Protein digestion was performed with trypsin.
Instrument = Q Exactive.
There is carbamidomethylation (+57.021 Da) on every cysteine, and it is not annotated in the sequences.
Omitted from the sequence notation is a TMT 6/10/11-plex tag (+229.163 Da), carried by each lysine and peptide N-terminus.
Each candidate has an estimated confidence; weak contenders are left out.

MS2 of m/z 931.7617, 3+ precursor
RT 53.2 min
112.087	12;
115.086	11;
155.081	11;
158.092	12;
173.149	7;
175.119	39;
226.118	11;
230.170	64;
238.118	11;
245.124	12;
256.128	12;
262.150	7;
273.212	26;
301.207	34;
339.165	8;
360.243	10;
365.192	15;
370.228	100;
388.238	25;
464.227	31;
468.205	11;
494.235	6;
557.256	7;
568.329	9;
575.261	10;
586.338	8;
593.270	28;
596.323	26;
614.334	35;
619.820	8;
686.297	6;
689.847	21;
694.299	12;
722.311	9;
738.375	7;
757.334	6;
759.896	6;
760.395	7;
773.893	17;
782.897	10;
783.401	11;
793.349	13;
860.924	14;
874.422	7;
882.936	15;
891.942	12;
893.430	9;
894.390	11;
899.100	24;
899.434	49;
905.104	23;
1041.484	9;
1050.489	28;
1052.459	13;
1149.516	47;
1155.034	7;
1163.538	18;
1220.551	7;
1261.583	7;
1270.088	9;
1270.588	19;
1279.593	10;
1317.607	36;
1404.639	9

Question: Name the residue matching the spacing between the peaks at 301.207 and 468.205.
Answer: The match is serine (S) with phosphorylation: gap 166.998, residue mass 166.998.

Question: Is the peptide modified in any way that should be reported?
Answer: Yep: phosphorylation on S2.

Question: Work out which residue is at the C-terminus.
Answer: Arginine [R].

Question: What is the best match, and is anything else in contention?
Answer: AS[Phospho]PEPQRENASPAPGTTAEEAMSR - 0.98

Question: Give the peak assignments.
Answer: 370.228: b2-H3PO4 | 230.170: cleaved tag | 899.434: precursor-H3PO4+++ isotope | 1149.516: y11 | 175.119: y1 | 1317.607: y13 | 301.207: b1 | 464.227: y4 | 1050.489: y20++ | 593.270: y5 | 273.212: a1 | 596.323: b4-H3PO4 | 899.100: precursor-H3PO4+++ | 689.847: b11-H3PO4++ | 1163.538: y22++ | 773.893: b13-H3PO4++ | 1052.459: y10 | 793.349: y7 | 112.087: immonium R-NH3 | 256.128: int ASP | 158.092: y1-NH3 | 694.299: b4 | 245.124: y2-NH3 | 468.205: b2 | 238.118: int ASP-H2O | 155.081: int PG | 894.390: y8 | 226.118: int PQ | 575.261: y11++ | 1404.639: y14 | 1041.484: y20-H2O++ | 722.311: y6 | 557.256: int PGTTAE | 1220.551: y12 | 1155.034: y22-NH3++ | 738.375: b12-H3PO4++ | 262.150: y2